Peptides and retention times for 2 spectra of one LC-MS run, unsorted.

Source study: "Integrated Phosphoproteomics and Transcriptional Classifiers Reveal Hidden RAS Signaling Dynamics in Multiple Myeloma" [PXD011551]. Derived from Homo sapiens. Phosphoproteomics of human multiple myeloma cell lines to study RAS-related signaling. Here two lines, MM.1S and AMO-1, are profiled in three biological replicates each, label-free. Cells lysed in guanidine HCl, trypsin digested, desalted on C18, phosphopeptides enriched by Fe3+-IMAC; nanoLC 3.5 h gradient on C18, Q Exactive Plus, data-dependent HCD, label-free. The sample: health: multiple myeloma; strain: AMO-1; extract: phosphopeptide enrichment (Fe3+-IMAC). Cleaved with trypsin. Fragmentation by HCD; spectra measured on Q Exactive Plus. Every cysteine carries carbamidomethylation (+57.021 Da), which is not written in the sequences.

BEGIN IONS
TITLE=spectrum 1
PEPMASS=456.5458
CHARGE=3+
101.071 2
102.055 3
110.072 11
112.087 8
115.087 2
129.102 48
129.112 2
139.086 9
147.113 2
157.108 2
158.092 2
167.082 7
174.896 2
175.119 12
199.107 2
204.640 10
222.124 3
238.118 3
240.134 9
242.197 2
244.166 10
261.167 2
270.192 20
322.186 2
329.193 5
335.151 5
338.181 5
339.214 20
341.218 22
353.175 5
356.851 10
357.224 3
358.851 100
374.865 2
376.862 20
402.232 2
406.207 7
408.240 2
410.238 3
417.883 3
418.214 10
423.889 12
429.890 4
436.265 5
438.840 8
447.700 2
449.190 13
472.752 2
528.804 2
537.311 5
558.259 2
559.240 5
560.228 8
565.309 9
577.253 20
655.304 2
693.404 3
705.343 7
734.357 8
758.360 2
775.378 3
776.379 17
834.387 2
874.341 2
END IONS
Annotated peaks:
- y(1)+ +R, 175.12
- y(2)+ +C, 335.15
- y(3)+ +N, 449.19
- y(4)+ +Q, 577.25
- y(5)+ +K, 705.34
- y(5)++, 353.18
- y(6)+ +E, 834.39
- b(2)+ +RL, 270.19
- y(1)-H2O+, 157.11
- y(1)-NH3+, 158.09
- y(4)-H2O+, 559.24
- y(4)-NH3+, 560.23
- b(3)-H3PO4+, 339.21
- b(4)-H3PO4+, 436.27
- b(5)-H3PO4+, 565.31
- b(6)-H3PO4+, 693.40
- a(1)+, 129.11
- a(2)+, 242.20
- precursor-H3PO4+++, 423.89
- imm Q, 101.07
- imm E, 102.06
- imm R-NH3, 112.09
Candidates, best first:
- RLS(+79.97)PEKQNCR, probability 99%
Recorded at 23.9 min

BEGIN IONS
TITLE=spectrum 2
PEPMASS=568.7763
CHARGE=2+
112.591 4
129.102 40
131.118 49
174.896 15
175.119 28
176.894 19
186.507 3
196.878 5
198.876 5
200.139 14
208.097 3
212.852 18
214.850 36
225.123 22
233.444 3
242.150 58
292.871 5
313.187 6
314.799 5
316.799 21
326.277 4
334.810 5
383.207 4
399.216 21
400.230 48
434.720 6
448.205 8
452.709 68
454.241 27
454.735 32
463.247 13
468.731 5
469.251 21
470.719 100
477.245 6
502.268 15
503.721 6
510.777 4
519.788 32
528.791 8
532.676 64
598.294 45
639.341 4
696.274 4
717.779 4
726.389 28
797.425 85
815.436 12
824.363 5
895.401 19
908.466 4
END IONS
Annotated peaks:
- y(1)+ +R, 175.12
- y(3)+ +PQ, 400.23
- y(5)+ +ES(+79.97), 696.27
- y(6)+ +K, 824.36
- y(7)+ +A, 895.40
- y(7)++, 448.21
- b(2)+ +LQ, 242.15
- b(3)+ +A, 313.19
- y(3)-NH3+, 383.21
- y(4)-H3PO4+, 469.25
- y(5)-H3PO4+, 598.29
- y(6)-H3PO4+, 726.39
- y(7)-H3PO4+, 797.43
- y(7)-H3PO4++, 399.22
- y(8)-H3PO4++, 463.25
- y(8)-NH3++, 503.72
- b(2)-NH3+, 225.12
- b(6)-H3PO4+, 639.34
- precursor-H3PO4++, 519.79
- int(AK), 200.14
Candidates, best first:
- LQAKES(+79.97)PQR, probability 99%
Recorded at 25.4 min